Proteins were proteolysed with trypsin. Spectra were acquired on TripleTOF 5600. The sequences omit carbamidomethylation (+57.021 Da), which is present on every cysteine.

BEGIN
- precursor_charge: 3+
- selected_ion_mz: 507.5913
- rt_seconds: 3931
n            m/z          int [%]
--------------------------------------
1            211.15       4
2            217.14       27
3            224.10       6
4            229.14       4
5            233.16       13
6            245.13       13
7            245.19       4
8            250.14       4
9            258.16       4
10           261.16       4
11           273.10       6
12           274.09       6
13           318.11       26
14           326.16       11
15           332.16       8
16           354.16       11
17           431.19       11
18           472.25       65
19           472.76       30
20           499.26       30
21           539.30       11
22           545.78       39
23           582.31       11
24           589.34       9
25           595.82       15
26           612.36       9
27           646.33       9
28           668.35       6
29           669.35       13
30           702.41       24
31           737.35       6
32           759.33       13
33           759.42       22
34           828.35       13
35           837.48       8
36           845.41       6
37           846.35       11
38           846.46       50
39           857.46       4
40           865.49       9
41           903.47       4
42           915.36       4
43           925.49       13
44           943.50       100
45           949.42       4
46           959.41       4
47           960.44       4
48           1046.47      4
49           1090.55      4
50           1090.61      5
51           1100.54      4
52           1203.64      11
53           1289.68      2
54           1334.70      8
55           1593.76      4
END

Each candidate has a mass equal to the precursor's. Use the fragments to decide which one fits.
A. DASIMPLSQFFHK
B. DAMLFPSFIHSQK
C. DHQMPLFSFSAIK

Result: B, DAMLFPSFIHSQK. Count of matched b and y ions: 1 for A, 13 for B and 0 for C.

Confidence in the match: 99%
Labelled peaks: 943.50 y8 | 472.25 y8 2+ | 846.46 y7 | 545.78 y9 2+ | 499.26 y4 | 318.11 b3 | 759.42 y6 | 245.13 internal FP | 925.49 y8-H2O | 1203.64 y10 | 431.19 b4 | 612.36 y5 | 332.16 internal FPS | 1334.70 y11 | 250.14 y4 2+ | 1090.55 y9